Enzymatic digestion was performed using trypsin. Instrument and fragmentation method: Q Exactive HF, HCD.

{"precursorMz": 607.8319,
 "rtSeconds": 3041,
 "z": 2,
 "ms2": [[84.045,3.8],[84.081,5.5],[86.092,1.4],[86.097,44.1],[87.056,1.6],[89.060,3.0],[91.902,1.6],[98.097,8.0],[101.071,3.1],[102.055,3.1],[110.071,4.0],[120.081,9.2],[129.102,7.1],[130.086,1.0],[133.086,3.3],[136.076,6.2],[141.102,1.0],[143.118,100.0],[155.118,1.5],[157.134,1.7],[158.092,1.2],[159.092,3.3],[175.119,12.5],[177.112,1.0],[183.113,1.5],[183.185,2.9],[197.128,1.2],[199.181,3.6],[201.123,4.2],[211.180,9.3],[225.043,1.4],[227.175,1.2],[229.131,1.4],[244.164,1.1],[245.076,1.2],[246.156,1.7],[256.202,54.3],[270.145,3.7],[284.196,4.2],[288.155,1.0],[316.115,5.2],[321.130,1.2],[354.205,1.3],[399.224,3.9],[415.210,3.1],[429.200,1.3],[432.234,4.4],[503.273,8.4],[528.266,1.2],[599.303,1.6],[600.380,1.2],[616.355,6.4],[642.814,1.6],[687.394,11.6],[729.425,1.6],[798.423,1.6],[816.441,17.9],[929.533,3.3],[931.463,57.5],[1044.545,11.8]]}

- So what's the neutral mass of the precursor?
  Taking the proton mass 1.00728 off the m/z and then multiplying by 2 gives 1213.649 Da.

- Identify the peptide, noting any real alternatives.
  [Carbamidomethyl]-LIDEAIAWAR 90%

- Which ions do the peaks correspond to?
  84.045 is immonium E-H2O; 86.097 is immonium L/I; 102.055 is immonium E; 143.118 is a1; 158.092 is y1-NH3; 159.092 is immonium W; 175.119 is y1; 229.131 is y2-NH3; 245.076 is DE internal; 246.156 is y2; 256.202 is a2; 284.196 is b2; 316.115 is DEA internal; 399.224 is b3; 415.210 is y3-NH3; 429.200 is IDEA internal; 432.234 is y3; 503.273 is y4; 528.266 is b4; 599.303 is b5; 616.355 is y5; 687.394 is y6; 798.423 is y7-H2O; 816.441 is y7; 931.463 is y8; 1044.545 is y9